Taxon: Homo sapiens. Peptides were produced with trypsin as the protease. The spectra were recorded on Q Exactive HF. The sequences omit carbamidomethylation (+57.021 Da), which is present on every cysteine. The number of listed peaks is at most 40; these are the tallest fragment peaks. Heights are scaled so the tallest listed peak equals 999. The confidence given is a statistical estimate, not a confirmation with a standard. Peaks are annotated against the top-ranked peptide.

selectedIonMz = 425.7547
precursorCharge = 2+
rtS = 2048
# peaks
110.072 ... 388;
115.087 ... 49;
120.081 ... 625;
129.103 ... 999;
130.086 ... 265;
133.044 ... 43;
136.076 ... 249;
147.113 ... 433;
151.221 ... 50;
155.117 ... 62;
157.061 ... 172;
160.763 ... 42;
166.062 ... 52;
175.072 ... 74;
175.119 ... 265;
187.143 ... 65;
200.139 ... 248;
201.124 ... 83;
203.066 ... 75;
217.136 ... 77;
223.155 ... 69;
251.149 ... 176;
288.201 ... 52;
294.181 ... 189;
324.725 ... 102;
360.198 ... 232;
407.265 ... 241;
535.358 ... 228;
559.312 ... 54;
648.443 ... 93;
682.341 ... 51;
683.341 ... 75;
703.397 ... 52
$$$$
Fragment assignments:
m/z 147.113: y1
m/z 294.181: y2
m/z 407.265: y3
m/z 535.358: y4
m/z 648.443: y5
m/z 324.725: y5²⁺
m/z 203.066: b2
m/z 129.103: y1-H2O
m/z 130.086: y1-NH3
m/z 175.072: a2
m/z 120.081: F immonium
Proposed sequence: SDIKLFK
Confidence: confident, 98%
Elemental formula: C40H67N9O11
Matched intensity: 56%
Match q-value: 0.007
Protein: Serine palmitoyltransferase 1 (SPTLC1, O15269)
Residues: 204-210
Taxon: Homo sapiens
Neutral mass: 849.495 Da